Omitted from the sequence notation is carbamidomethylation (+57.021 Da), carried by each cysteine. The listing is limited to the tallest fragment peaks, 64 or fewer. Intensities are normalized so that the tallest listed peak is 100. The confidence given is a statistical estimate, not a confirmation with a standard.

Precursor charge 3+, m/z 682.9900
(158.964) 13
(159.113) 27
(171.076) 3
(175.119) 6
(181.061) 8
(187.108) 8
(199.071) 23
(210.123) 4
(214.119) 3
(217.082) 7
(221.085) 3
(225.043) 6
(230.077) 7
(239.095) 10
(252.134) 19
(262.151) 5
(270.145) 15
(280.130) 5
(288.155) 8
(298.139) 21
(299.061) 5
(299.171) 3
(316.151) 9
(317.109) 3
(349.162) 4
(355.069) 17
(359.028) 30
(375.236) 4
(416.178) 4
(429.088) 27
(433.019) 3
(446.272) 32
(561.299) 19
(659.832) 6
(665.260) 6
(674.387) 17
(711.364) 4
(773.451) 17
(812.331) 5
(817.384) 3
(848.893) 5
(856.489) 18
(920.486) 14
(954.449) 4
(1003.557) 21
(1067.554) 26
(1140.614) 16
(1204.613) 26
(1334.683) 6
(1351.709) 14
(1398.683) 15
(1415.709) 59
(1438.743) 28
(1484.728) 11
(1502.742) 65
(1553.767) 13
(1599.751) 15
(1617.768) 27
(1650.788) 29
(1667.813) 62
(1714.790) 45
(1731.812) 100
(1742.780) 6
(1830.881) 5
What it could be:
  [Acetyl]-SSVNDSPNHFM[Oxidation]VLDAISR: 0.99
Modified residues: acetylation on the N-terminus and oxidation on M11 | Calculated mass: 2045.9477 Da | Intensity explained: 77% | Bond coverage: 16 of 17 | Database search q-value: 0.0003 | Protein: Uncharacterized protein (NVIE_020970, A0A060HLJ3) | Precursor neutral mass: 2045.948 Da | Residues whose order the peaks leave open: S1-S2
Explained peaks:
1731.812: y15
1502.742: y13
1667.813: y15-CH4SO
1415.709: y12
1714.790: y15-NH3
446.272: y4
1438.743: y13-CH4SO
159.113: int SV-CO
1617.768: y14
1204.613: y10
1067.554: y9
199.071: b2-H2O
298.139: b3-H2O
1003.557: y9-CH4SO
561.299: y5
856.489: y8-CH4SO
773.451: y7
674.387: y6
1140.614: y10-CH4SO
1398.683: y12-NH3
1599.751: y14-H2O
1351.709: y12-CH4SO
920.486: y8
1553.767: y14-CH4SO
1484.728: y13-H2O
316.151: b3
187.108: int SV
288.155: a3
217.082: b2
230.077: int ND
175.119: y1
659.832: y11++
1830.881: y16
262.151: y2
349.162: int PNH
416.178: int SVND
375.236: y3
317.109: int NDS
214.119: int VN

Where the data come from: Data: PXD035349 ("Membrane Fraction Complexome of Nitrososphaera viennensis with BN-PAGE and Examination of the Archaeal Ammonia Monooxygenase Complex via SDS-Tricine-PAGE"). The sample was prepared from Nitrososphaera viennensis EN76. Membrane fractions were isolated by ultracentrifugation, solubilised with DDM and separated by 3-12% BN-PAGE or 15% SDS-Tricine-PAGE. Gel bands were reduced, alkylated and digested with trypsin, chymotrypsin or GluC, then desalted on C18 StageTips. Analysis by nanoLC-MS/MS on a Q Exactive HF-X with HCD. Proteolysis: trypsin. Where isotope peaks gave a fragment's charge, it was converted to its singly charged m/z.